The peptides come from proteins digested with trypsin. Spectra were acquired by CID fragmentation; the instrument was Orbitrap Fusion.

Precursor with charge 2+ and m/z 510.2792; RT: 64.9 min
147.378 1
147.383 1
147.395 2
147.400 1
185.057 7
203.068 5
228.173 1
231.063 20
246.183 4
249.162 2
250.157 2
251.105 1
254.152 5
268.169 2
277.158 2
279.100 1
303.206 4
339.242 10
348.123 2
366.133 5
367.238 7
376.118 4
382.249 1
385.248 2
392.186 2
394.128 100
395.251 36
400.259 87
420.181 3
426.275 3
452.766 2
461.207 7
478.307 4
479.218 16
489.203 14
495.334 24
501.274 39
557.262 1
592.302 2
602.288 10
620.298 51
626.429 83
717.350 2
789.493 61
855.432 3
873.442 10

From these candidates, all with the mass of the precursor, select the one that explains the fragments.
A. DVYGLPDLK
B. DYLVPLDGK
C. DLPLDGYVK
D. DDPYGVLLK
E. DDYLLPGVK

(E)

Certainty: secure, 99%
Assignments:
246.18	y2
303.21	y3
400.26	y4
626.43	y6
789.49	y7
395.25	y7++
452.77	y8++
231.06	b2
394.13	b3
620.30	b5
717.35	b6
873.44	b8
228.17	y2-H2O
382.25	y4-H2O
376.12	b3-H2O
489.20	b4-H2O
602.29	b5-H2O
855.43	b8-H2O
203.07	a2
366.13	a3
592.30	a5
501.27	parent-H2O++
249.16	internal-YL-CO
251.11	internal-DY-CO
254.15	internal-PGV
268.17	internal-LPG
277.16	internal-YL
279.10	internal-DY
367.24	internal-LPGV
392.19	internal-DYL